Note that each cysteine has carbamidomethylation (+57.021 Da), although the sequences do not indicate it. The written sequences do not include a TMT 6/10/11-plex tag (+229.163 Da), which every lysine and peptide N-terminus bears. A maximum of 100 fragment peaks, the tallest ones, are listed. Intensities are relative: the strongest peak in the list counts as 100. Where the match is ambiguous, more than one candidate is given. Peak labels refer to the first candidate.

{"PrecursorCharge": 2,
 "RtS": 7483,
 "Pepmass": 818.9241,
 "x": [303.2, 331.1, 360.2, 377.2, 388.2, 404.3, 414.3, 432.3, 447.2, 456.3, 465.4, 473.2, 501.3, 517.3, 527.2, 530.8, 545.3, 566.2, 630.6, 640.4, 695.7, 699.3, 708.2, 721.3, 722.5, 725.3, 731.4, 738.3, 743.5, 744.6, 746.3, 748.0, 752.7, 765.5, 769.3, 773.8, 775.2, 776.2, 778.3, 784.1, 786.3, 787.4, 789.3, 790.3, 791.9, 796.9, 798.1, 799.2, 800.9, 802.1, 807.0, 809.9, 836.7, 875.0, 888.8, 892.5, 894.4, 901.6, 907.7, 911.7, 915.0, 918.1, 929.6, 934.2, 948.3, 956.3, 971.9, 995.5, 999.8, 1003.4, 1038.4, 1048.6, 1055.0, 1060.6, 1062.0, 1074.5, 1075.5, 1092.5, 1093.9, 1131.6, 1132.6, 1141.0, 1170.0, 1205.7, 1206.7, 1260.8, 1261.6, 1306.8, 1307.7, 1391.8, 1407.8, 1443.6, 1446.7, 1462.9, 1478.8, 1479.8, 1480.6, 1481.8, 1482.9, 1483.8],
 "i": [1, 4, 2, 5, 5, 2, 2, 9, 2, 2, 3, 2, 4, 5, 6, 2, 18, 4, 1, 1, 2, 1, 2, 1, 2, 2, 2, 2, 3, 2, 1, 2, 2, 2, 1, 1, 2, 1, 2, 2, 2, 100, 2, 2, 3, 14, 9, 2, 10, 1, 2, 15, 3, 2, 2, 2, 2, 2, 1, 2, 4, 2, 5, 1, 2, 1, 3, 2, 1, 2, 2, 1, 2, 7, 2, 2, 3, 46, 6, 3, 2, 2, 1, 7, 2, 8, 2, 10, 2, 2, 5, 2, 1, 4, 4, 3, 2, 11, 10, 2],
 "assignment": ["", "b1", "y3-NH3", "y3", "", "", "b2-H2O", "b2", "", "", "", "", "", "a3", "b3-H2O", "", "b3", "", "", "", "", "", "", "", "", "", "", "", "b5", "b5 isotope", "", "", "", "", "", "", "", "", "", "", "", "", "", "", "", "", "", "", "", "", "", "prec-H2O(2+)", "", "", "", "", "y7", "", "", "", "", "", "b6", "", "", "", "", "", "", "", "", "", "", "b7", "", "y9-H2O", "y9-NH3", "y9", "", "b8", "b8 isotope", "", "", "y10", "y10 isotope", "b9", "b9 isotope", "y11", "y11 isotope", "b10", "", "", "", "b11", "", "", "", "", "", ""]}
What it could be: {"TTLPTWMAEMAR": "almost certain, 99%"}
Mods: only the fixed ones; Formula: C69[13C]4H118N17[15N]O20S2; Mass error: +1.3 ppm; Bond coverage: 10 of 11; Protein match: ISWI chromatin-remodeling complex ATPase CHR17 (PAPYR_5612, A0ABQ8UHC0); Protein positions: 236-247; Observed mass: 1635.834 Da; Residues the ladder does not order: P4-T5

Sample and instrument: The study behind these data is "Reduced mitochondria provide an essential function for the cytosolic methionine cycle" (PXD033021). In terms of species, the sample is from Paratrimastix pyriformis. The proteins underwent trypsin digestion. Acquired on Orbitrap Fusion with CID. Fragment tolerance: 0.5 m/z.